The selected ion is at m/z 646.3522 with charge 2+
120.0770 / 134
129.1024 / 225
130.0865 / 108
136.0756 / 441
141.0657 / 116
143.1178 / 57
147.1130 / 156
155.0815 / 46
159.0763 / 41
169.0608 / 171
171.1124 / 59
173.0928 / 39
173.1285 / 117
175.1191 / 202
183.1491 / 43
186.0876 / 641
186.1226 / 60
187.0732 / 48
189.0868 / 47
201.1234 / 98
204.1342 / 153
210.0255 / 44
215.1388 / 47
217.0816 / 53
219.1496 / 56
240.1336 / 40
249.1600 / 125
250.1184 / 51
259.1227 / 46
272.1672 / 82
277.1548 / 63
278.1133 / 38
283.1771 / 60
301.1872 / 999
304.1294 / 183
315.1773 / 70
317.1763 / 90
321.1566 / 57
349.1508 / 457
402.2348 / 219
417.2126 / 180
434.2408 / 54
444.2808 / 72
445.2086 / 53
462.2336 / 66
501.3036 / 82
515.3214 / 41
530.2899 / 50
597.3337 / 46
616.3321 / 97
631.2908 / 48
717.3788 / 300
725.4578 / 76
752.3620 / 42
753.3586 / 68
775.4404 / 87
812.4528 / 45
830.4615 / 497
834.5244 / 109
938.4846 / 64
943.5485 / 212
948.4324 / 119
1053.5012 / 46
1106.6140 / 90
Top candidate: ANYLLTDVTPGK
Reliability: high
Modified residues: none
Theoretical neutral mass: 1290.6820 Da
Precursor error: +6.1 ppm
Explained intensity: 71%
Backbone bonds with an ion: 10 of 11
Taxon: Candidatus Methylomirabilis
Fragment annotation:
| m/z | ion |
|---|---|
| 129.1024 | y1-H2O+ |
| 130.0865 | y1-NH3+ |
| 136.0756 | immonium Y |
| 147.1130 | y1+ |
| 155.0815 | internal-PG |
| 169.0608 | b2-NH3+ |
| 173.1285 | internal-VT-CO |
| 186.0876 | b2+ |
| 186.1226 | y2-H2O+ |
| 189.0868 | internal-TD-CO |
| 201.1234 | internal-VT |
| 204.1342 | y2+ |
| 215.1388 | internal-LT |
| 217.0816 | internal-TD |
| 249.1600 | internal-YL-CO |
| 250.1184 | internal-NY-CO |
| 277.1548 | internal-YL |
| 278.1133 | internal-NY |
| 283.1771 | y3-H2O+ |
| 301.1872 | y3+ |
| 321.1566 | a3+ |
| 349.1508 | b3+ |
| 402.2348 | y4+ |
| 434.2408 | a4+ |
| 445.2086 | b4-NH3+ |
| 462.2336 | b4+ |
| 501.3036 | y5+ |
| 616.3321 | y6+ |
| 717.3788 | y7+ |
| 812.4528 | y8-H2O+ |
| 830.4615 | y8+ |
| 943.5485 | y9+ |
| 1106.6140 | y10+ |

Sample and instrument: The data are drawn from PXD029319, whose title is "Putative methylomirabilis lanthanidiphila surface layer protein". organism=Candidatus Methylomirabilis lanthanidiphila. The sample: material: enriched S-layer patches from bioreactor enrichment culture; medium: nitrite mineral medium with methane; extract: S-layer enrichment (SDS boiling, ultracentrifugation). Protease: trypsin. MS instrument: Q Exactive.